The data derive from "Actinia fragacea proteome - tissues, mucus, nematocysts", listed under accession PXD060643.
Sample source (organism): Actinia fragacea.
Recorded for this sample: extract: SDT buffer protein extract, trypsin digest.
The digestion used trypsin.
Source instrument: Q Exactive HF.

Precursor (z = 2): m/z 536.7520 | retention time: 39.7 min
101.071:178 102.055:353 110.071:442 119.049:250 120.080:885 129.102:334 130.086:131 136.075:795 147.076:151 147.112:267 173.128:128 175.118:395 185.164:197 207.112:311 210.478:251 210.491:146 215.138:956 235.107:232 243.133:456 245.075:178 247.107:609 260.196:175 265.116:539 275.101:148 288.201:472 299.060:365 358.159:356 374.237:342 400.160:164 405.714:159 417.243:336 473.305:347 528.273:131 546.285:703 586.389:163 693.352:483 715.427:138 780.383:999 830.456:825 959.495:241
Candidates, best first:
1. EYSFEEIR | 99%
PTMs: none
Chemical formula: C48H69N11O17
Mass error: +2.0 ppm
Share of listed intensity explained: 56%
Bonds covered: 6 of 7
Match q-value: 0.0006
Observed mass: 1071.489 Da
Marked peaks: 780.38 y6, 215.14 int EI-CO, 120.08 imm(F), 136.08 imm(Y), 546.29 y4, 265.12 a2, 693.35 y5, 288.20 y2, 243.13 int EI, 175.12 y1, 102.06 a1, 417.24 y3, 207.11 int SF-CO, 235.11 int SF, 275.10 b2-H2O, 528.27 y4-H2O